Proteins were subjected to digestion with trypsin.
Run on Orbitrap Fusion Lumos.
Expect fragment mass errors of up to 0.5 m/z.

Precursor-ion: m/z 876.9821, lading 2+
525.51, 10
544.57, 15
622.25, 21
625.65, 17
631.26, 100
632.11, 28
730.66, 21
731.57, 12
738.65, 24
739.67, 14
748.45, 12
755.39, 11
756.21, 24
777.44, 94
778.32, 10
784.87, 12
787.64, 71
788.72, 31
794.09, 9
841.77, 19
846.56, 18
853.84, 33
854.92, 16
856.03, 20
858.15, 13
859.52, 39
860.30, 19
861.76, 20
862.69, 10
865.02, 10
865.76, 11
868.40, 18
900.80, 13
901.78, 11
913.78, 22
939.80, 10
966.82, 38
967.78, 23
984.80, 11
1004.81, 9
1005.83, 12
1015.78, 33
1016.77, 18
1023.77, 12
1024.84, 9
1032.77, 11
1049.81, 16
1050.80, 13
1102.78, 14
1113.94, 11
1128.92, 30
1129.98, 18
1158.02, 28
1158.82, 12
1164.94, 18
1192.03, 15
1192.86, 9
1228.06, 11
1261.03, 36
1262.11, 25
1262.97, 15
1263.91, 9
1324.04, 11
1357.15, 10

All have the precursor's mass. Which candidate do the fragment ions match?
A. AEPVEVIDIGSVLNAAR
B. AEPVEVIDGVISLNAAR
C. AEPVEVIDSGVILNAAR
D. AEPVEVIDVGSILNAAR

Candidate A: AEPVEVIDIGSVLNAAR.

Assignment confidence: near certain, 99%
Identified fragments: {"y5": 544.57, "b6 or y6-H2O": 625.65, "y7": 730.66, "y7 isotope": 731.57, "b7": 738.65, "b7 isotope": 739.67, "y8": 787.64, "y8 isotope": 788.72, "y16^2": 841.77, "b8": 853.84, "b8 isotope": 854.92, "parent-H2O^2": 868.40, "y9": 900.80, "b9": 966.82, "b9 isotope": 967.78, "b10-H2O": 1005.83, "y10": 1015.78, "y10 isotope": 1016.77, "b10": 1023.77, "b10 isotope": 1024.84, "y11": 1128.92, "y11 isotope": 1129.98, "y12": 1228.06}